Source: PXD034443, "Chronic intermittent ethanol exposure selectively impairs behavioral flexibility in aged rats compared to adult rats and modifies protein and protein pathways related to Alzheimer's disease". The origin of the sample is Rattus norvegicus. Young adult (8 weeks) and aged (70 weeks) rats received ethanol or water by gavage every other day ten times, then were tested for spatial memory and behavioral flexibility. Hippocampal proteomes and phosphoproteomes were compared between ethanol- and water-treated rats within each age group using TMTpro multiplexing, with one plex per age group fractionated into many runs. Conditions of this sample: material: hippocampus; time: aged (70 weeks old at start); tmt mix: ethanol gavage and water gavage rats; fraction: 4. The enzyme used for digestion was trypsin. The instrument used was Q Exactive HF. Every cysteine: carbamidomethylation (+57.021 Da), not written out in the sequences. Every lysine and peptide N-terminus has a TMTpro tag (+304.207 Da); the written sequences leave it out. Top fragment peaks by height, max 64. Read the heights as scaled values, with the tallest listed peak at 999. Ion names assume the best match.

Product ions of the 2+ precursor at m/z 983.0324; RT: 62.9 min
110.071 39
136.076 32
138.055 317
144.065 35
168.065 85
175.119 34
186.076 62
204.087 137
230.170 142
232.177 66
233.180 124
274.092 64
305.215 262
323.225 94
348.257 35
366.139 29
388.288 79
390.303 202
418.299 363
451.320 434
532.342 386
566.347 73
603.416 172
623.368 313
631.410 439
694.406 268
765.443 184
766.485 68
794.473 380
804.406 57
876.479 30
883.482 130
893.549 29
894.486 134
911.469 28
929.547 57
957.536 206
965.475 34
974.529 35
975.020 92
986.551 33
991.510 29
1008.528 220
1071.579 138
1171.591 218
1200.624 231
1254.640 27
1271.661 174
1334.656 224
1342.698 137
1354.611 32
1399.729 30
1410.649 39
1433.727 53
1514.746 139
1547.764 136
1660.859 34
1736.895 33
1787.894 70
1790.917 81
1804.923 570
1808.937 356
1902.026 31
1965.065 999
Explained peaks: y1 451.32 | y2 566.35 | y3 623.37 | y4 694.41 | y5 765.44 | y6 894.49 | y7 1008.53 | y8 1171.59 | y9 1334.66 | y10 1433.73 | y11 1547.76 | b1 418.30 | b2 532.34 | b3 631.41 | b4 794.47 | b5 957.54 | b6 1071.58 | b7 1200.62 | b8 1271.66 | b9 1342.70 | b10 1399.73 | b11 1514.75 | y6-H2O 876.48 | y7-NH3 991.51 | b8-NH3 1254.64 | a1 390.30 | a3 603.42 | a5 929.55 | precursor 1965.07 | immonium Y 136.08 | cleaved tag 305.22
Top candidate: INVYYNEAAGN(+0.98)K
Match confidence: 0.99
PTMs: deamidation on N11 | Chemical formula: C76[13C]14H139N17[15N]4O27 | Theoretical neutral mass: 1964.0500 Da | Precursor mass error: +0.1 ppm | Matched intensity: 68% | Neutral mass: 1964.050 Da | Residues whose order the peaks leave open: none